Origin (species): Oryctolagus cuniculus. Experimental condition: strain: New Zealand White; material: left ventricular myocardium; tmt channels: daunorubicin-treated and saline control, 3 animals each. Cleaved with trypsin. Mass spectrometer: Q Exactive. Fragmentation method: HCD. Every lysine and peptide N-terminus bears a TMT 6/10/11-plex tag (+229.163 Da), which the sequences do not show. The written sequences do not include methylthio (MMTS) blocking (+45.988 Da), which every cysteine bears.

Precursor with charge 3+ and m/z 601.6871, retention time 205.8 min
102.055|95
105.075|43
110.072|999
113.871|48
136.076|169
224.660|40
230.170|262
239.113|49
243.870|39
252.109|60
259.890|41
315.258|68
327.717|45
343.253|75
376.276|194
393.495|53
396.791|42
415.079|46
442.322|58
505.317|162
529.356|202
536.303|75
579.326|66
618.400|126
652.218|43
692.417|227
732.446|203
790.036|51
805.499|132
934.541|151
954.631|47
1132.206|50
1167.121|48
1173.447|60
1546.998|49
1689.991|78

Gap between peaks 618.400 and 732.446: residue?
Gap 114.046: asparagine (N), residue mass 114.043.

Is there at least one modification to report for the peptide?
No reportable modification.

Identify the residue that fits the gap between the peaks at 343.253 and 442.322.
The spacing of 99.069 matches valine (V), whose residue mass is 99.068.

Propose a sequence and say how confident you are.
LVSYLEHNLEK (99%)

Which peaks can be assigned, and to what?
E immonium = 102.055, H immonium = 110.072, Y immonium = 136.076, whole tag = 230.170, int. HN = 252.109, a1 = 315.258, b1 = 343.253, y1 = 376.276, b2 = 442.322, y2 = 505.317, b3 = 529.356, b7^2 = 536.303, y3 = 618.400, b4 = 692.417, y4 = 732.446, b5 = 805.499, b6 = 934.541